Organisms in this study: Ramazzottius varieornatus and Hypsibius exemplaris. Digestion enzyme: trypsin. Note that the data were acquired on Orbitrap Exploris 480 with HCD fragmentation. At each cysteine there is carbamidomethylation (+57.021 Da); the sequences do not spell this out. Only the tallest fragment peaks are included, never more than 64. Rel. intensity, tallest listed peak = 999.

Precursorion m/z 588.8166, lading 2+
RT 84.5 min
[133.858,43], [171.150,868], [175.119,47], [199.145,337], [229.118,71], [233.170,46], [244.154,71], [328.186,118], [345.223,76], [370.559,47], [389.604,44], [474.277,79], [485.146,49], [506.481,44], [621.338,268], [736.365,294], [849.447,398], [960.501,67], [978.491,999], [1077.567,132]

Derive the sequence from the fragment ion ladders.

The neutral mass is 1175.619 Da for the 2+ precursor at m/z 588.8166.

y series, C-terminal residue first, counted from water plus a proton (19.018):
y1 175.119: +156.101 = R
y3 345.223: +170.104 = a gap, perhaps A + V, or G + L/I
y5 621.338: +276.115 = a gap, perhaps E + F
y6 736.365: +115.027 = D
y7 849.447: +113.082 = L/I
y8 978.491: +129.044 = E
y9 1077.567: +99.076 = V
What remains between the final y ion and the whole peptide (MH+)? 99.06 = V

We read the b series from the N-terminus, starting from a proton (1.007):
b2 199.145: +198.138 = a gap consistent with V + V
b3 328.186: +129.041 = E

Combined: VVELD{276.115}{170.104}R. These steps give only the mass of each gap. Each L may be isoleucine.

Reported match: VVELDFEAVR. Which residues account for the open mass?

276.115 = FE (calculated 276.111)
170.104 = AV (calculated 170.106)
The whole peptide comes to 1175.619 Da, against 1175.619 measured.

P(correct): 0.99
What each peak is: y1 = 175.119, y3 = 345.223, y5 = 621.338, y6 = 736.365, y7 = 849.447, y8 = 978.491, y9 = 1077.567, b2 = 199.145, b3 = 328.186, a2 = 171.150, int. VE = 229.118